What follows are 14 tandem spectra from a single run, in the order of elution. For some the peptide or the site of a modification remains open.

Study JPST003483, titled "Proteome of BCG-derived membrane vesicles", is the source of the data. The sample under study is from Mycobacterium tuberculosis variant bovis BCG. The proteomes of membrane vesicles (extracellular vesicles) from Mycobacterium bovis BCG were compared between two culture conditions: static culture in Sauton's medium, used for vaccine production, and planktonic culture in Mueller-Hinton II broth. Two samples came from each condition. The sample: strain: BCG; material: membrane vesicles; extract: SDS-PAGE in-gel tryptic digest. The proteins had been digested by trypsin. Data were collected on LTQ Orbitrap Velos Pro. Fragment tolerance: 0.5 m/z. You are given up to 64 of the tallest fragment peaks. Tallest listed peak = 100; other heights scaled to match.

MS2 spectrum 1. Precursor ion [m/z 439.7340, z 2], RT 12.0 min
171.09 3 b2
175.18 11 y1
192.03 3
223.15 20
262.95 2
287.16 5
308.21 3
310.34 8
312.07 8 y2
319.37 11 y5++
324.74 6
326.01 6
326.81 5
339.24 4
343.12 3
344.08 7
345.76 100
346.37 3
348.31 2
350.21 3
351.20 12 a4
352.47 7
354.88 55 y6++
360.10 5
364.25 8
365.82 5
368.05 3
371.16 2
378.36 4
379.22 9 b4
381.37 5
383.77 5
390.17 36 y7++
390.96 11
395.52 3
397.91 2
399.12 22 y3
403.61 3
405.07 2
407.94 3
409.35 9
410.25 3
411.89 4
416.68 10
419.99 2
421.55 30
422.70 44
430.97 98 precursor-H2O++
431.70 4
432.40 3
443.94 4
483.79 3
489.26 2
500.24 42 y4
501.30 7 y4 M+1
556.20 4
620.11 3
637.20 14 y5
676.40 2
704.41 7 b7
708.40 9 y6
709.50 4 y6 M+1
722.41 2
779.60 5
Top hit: VAAHTSHR (prob. 98%)
Calculated mass: 877.4518 Da; Precursor neutral mass: 877.453 Da

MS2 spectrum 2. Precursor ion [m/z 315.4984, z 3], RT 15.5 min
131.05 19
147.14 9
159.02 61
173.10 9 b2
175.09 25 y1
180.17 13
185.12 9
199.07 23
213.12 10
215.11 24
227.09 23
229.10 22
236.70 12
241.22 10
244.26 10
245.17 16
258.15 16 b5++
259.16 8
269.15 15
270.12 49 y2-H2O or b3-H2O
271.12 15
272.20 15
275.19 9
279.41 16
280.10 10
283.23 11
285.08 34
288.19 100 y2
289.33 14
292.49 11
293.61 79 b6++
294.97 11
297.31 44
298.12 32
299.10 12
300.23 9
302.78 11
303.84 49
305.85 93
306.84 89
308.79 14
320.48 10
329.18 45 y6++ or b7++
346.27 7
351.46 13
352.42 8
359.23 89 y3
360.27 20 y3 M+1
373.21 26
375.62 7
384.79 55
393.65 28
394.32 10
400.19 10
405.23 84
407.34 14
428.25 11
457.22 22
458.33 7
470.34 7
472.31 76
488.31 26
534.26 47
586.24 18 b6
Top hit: DGDLNAAIR (prob. 95%)
Calculated mass: 943.4723 Da; Precursor neutral mass: 943.473 Da

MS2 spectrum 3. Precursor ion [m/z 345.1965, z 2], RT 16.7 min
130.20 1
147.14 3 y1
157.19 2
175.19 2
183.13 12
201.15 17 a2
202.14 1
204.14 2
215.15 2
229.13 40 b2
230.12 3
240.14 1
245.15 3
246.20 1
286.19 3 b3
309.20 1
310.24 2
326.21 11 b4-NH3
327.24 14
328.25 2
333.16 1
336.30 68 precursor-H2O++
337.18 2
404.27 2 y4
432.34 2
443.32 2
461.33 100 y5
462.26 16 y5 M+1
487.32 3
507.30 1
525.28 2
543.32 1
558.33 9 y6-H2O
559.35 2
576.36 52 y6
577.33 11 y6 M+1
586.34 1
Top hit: LDGGTVK (prob. 90%)
Calculated mass: 688.3756 Da; Precursor neutral mass: 688.378 Da

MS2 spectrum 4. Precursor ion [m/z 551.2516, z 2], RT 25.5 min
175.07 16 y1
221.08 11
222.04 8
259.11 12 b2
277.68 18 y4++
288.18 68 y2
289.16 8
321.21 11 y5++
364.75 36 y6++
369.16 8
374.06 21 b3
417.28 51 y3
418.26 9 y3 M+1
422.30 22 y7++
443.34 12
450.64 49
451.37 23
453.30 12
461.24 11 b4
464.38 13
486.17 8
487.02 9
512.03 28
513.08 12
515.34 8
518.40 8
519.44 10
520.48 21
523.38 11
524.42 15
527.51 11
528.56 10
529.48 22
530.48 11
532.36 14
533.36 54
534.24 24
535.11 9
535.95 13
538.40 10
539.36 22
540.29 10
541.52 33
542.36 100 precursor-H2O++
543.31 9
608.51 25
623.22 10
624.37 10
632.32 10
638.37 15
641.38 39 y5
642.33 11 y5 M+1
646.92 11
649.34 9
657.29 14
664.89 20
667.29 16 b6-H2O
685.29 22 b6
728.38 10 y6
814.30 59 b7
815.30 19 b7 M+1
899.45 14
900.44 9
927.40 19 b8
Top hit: [Gln->pyro-Glu]-QFDSSHEIR (prob. 99%)
Calculated mass: 1100.4887 Da; Precursor neutral mass: 1100.489 Da

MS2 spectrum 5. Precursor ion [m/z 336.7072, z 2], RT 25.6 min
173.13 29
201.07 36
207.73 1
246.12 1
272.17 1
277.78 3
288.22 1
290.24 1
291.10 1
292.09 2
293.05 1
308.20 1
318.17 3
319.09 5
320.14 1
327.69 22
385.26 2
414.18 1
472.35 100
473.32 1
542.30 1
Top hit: no peptide assigned
Precursor neutral mass: 671.400 Da

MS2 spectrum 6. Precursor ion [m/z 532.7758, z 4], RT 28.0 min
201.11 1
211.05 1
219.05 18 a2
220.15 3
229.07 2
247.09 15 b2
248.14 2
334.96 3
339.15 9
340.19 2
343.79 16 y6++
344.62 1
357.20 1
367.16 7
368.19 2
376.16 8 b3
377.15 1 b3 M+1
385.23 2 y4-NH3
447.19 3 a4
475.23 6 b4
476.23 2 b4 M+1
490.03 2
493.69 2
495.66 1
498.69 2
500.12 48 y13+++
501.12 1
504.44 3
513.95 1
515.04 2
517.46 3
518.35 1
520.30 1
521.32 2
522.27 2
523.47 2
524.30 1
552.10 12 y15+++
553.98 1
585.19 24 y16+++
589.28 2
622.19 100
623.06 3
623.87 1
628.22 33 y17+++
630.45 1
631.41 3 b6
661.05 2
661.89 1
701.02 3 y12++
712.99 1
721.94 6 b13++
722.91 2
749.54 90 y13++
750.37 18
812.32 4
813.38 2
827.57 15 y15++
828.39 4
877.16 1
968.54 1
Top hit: FVEVGVPGYHIEDQRPGTK (prob. 99%)
Calculated mass: 2127.0749 Da; Precursor neutral mass: 2127.074 Da

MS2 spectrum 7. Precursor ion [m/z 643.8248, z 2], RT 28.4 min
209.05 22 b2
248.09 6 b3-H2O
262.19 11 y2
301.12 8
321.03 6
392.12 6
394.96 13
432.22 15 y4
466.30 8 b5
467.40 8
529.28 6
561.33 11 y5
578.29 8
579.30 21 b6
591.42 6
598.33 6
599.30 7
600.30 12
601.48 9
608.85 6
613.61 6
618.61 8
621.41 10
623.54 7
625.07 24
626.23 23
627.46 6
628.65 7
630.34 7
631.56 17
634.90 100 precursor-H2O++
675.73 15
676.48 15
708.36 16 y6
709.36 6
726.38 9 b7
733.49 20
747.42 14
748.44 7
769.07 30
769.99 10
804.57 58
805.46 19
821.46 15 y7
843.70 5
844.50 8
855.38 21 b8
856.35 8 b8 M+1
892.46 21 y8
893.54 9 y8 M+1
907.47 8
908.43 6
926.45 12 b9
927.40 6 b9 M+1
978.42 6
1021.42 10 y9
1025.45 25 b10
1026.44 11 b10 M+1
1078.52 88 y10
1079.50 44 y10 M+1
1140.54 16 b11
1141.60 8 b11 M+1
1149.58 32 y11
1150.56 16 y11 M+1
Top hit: HAGEALFEAVDK (prob. 99%)
Calculated mass: 1285.6303 Da; Precursor neutral mass: 1285.635 Da

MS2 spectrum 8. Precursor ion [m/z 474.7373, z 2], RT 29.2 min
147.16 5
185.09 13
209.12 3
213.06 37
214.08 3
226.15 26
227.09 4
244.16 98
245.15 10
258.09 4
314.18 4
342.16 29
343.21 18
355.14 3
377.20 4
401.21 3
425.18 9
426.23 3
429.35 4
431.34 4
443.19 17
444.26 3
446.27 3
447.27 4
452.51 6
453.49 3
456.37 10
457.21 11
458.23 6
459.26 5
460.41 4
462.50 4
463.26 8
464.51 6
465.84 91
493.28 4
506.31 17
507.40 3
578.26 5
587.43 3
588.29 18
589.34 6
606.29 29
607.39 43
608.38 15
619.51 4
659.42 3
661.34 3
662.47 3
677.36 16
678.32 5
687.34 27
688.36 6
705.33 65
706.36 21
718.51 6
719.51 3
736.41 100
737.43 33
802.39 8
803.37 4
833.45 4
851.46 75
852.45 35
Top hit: unknown
Precursor neutral mass: 947.460 Da

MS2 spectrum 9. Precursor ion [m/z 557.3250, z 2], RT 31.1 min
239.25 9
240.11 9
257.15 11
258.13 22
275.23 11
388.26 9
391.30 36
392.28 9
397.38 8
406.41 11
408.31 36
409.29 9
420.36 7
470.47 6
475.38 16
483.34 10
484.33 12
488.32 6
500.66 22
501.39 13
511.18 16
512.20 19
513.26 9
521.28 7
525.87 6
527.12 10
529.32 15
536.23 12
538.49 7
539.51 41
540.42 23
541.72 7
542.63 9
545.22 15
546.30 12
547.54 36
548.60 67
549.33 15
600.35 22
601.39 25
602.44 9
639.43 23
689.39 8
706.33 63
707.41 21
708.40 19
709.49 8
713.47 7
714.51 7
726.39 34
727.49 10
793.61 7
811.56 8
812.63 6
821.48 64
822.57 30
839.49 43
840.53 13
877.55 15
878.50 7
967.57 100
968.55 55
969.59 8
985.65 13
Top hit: none found
Precursor neutral mass: 1112.635 Da

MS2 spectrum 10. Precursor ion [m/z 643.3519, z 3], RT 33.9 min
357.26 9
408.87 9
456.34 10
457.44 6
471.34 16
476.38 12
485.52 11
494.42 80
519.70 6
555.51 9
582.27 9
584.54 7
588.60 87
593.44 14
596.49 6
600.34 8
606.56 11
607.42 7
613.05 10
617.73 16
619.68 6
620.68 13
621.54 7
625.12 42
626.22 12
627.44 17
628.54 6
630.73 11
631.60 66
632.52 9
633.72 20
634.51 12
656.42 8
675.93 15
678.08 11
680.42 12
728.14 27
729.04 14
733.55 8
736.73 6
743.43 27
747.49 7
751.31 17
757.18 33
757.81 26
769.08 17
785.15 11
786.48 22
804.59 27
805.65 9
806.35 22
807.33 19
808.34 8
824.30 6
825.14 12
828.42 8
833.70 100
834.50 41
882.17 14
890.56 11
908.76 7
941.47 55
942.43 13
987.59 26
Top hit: no reliable match
Precursor neutral mass: 1927.034 Da

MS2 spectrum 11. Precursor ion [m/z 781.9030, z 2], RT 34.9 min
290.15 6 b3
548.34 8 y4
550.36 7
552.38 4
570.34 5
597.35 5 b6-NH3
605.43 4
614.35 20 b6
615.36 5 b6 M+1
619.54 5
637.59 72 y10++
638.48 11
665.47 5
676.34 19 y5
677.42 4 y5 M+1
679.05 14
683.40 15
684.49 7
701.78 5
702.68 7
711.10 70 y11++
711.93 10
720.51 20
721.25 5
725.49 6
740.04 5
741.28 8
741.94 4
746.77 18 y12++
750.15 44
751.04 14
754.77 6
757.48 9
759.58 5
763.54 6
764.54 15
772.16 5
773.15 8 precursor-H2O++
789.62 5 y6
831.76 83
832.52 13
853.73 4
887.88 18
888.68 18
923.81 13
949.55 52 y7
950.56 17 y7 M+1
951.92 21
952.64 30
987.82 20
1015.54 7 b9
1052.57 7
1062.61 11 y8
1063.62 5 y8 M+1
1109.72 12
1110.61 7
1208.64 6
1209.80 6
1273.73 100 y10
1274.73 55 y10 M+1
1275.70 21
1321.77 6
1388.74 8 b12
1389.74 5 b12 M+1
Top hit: AAM[Oxidation]PNIC[Carbamidomethyl]LQM[Oxidation]LLR (prob. 90%)
Calculated mass: 1561.7779 Da; Precursor neutral mass: 1561.791 Da

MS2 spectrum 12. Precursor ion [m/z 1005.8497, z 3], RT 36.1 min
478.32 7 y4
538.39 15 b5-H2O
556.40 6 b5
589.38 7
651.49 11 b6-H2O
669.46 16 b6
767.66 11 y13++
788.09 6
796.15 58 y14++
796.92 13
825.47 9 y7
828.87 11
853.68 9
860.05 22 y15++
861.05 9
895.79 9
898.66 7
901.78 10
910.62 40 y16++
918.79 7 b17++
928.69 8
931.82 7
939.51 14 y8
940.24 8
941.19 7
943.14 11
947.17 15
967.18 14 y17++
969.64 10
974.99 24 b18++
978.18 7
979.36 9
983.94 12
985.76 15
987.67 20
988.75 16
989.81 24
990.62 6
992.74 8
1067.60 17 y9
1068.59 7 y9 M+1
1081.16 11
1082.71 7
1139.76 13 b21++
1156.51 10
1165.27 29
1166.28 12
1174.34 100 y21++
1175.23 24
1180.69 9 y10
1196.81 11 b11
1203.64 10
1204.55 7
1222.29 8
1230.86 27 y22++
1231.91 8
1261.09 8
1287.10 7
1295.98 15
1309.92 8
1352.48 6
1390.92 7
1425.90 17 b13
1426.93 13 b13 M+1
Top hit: LTVLELPTDTLTQGPQQIQNSM[Oxidation]ISDTR (prob. 90%)
Calculated mass: 3014.5230 Da; Precursor neutral mass: 3014.527 Da

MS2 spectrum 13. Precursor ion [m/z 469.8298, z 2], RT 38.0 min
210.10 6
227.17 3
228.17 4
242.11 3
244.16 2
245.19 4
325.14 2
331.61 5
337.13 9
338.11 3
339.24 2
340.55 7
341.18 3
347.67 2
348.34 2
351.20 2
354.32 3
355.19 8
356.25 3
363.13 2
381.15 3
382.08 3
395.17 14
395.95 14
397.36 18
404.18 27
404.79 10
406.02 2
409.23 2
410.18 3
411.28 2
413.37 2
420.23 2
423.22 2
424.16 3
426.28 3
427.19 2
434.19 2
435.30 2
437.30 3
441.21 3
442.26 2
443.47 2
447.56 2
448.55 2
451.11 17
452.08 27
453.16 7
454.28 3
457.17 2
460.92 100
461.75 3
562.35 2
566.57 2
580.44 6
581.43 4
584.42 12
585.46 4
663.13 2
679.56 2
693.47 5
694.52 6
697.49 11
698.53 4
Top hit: unidentified
Precursor neutral mass: 937.645 Da

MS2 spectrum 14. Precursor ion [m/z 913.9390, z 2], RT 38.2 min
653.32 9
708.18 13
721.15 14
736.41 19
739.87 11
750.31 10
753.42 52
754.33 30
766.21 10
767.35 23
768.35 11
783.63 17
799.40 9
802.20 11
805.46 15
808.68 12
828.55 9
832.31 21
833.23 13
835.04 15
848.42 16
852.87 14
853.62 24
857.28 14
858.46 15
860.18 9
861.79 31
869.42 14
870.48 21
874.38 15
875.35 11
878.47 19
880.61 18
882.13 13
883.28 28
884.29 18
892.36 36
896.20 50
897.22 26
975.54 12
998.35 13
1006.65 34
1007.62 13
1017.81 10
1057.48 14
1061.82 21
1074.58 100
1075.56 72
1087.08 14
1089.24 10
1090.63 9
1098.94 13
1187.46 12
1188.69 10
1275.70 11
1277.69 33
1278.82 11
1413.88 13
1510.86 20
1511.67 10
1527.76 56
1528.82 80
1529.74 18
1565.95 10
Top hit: unassigned
Precursor neutral mass: 1825.863 Da